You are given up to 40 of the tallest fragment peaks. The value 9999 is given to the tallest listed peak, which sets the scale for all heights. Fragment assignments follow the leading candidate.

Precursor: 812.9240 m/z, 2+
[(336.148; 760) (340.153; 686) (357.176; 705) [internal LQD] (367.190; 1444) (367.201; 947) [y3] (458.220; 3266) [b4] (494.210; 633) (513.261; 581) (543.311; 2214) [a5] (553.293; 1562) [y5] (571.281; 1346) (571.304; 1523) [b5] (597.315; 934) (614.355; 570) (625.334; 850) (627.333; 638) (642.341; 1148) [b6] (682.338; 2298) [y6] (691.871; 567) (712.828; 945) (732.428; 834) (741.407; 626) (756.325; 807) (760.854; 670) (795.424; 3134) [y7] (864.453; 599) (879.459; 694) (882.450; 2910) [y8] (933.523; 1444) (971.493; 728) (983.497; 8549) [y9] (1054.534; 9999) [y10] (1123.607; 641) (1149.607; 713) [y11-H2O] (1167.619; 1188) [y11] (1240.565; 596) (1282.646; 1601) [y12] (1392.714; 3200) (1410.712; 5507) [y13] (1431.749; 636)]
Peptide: TLQDLATSLESVYGK
Probability correct: 99%
Modified residues: none
Elemental formula: C71H117N17O26
Error: -1.3 ppm
Share of listed intensity explained: 69%
Cleavages seen: 10 of 14
Protein: Serine/threonine-protein kinase 31 (Stk31, Q99MW1)

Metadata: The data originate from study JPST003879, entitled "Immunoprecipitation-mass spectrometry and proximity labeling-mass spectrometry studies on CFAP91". Material from Mus musculus was analysed. The digesting enzyme was trypsin.